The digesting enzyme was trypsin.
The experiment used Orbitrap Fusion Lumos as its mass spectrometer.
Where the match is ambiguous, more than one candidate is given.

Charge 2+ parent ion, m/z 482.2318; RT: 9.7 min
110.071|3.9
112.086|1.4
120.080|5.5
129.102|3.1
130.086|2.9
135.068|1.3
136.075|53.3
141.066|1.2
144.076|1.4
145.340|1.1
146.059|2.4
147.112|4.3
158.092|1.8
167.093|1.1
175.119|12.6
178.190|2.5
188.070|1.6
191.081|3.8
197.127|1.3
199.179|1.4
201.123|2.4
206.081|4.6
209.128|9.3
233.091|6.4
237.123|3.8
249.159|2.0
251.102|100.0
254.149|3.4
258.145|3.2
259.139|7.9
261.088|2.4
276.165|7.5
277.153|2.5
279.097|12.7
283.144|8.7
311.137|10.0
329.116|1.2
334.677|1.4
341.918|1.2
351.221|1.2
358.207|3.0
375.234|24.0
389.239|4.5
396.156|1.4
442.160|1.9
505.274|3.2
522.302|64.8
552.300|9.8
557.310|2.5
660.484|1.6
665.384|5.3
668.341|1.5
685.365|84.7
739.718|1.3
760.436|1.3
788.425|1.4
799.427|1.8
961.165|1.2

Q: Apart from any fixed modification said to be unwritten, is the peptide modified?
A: Negative.

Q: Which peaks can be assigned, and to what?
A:
251.102: a2
685.365: y5
522.302: y4
136.075: imm(Y)
375.234: y3
279.097: b2
175.119: y1
311.137: internal YF
283.144: internal YF-CO
259.139: y2-NH3
276.165: y2
120.080: imm(F)
505.274: y4-NH3
358.207: y3-NH3
261.088: b2-H2O
201.123: internal VT
442.160: b3
158.092: y1-NH3
668.341: y5-NH3
334.677: y5-NH3²⁺
112.086: imm(R-NH3)

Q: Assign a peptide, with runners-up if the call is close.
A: DYYFVTR, secure

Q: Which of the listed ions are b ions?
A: b2 and b3.

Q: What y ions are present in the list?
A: y1, y2, y3, y4 and y5.

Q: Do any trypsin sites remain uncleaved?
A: No missed cleavages.

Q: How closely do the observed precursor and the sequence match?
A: Taking 482.2322 as the calculated m/z, the error equals -0.8 ppm.